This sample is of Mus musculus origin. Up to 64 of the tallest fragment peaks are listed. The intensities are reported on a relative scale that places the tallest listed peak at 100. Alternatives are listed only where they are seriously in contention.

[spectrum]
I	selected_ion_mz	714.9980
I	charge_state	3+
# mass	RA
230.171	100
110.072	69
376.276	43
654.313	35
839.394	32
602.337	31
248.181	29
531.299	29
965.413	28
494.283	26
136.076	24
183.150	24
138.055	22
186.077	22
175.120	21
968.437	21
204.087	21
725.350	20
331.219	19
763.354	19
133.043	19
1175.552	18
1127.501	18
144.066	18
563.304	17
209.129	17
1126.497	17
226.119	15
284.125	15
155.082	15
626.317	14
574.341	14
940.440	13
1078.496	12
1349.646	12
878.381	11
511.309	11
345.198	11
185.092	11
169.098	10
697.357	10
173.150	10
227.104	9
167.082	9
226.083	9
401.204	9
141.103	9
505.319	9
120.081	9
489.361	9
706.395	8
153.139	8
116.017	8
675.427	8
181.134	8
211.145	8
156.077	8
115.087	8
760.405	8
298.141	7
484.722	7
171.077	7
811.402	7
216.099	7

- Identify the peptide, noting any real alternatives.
  [TMT6plex]-TYC[Carbamidomethyl]ANEPLSN[Deamidated]C[Carbamidomethyl]SQVNR (confidence 0.90); [TMT6plex]-TYC[Carbamidomethyl]ANEPLSNC[Carbamidomethyl]SQVN[Deamidated]R (confidence 0.05)
The peaks do not settle the modification site.

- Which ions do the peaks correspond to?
  Imm-C(cam) 133.043, Imm-Y 136.076, y1 175.120, tag ion 230.171, b1 331.219, b2 494.283, a3 626.317, b3 654.313, a4 697.357, b4 725.350, y6 763.354, a5 811.402, b5 839.394, y7 878.381, a6 940.440, y8 965.413, b6 968.437, y9 1078.496, y10 1175.552